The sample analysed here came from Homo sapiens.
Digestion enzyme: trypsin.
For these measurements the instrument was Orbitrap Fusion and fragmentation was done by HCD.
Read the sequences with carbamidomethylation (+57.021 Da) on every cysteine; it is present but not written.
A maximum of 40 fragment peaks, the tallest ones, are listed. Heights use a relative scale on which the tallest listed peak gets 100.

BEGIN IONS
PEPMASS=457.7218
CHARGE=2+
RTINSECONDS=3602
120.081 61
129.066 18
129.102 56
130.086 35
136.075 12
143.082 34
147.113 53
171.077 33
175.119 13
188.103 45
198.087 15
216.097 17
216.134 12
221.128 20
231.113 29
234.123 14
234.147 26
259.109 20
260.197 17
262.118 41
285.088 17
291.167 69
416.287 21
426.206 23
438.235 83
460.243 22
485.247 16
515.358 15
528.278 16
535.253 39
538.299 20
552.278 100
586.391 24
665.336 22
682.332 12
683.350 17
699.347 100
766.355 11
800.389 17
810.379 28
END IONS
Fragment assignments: 552.28 [y5] | 699.35 [y6] | 438.24 [y4] | 291.17 [y3] | 120.08 [Imm-F] | 129.10 [y1-H2O] | 147.11 [y1] | 188.10 [a2] | 262.12 [internal FN] | 535.25 [y5-NH3] | 130.09 [y1-NH3] | 234.15 [y2] | 800.39 [y7] | 216.10 [b2] | 198.09 [b2-H2O] | 234.12 [internal FN-CO] | 216.13 [y2-H2O]
Match: NTFNFGSK (almost certain)
Modified residues: none; Formula: C41H59N11O13; Monoisotopic mass: 913.4294 Da; Bond coverage: 7 of 7; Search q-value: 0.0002; Taxon: Homo sapiens; Measured neutral mass: 913.429 Da